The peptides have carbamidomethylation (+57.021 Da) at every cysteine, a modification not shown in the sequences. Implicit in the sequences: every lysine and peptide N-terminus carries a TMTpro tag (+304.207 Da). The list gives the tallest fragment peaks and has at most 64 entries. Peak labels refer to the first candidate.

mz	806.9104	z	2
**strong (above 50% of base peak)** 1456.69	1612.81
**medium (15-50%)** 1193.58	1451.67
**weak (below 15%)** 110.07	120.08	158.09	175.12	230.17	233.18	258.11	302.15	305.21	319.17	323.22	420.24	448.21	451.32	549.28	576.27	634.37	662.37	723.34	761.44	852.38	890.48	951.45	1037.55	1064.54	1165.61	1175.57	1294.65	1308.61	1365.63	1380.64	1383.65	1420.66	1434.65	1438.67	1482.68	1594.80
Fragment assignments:
mz,ion
120.08,Imm-F
158.09,y1-NH3
175.12,y1
302.15,y3-NH3
305.21,cleaved tag
319.17,y3
420.24,b1
448.21,y4
549.28,b2
576.27,y5
634.37,a3
662.37,b3
723.34,y6
761.44,b4
852.38,y7
890.48,b5
951.45,y8
1037.55,b6
1064.54,y9
1165.61,b7
1175.57,y10-H2O
1193.58,y10
1294.65,b8
1612.81,parent
Candidate peptides:
#1 DELVEFQEGSR, very high, 99%
Mods: only the fixed ones | Elemental formula: C63[13C]7H110N16[15N]2O25 | Calculated mass: 1611.8065 Da | Precursor mass error: -0.2 ppm | Explained intensity: 54% | Bond coverage: 9 of 10 | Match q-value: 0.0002 | From protein: Nuclear distribution protein nudE-like 1 (Ndel1, Q78PB6) | Position in protein: 35-45 | Organism: Rattus norvegicus

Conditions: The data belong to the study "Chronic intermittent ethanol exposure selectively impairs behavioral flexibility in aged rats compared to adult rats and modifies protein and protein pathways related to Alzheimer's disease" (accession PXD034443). The sample was prepared from Rattus norvegicus. The sample: material: hippocampus; time: young adult (8 weeks old at start); tmt mix: ethanol gavage and water gavage rats; fraction: 6. The sample was digested using trypsin. Mass spectrometer: Q Exactive HF.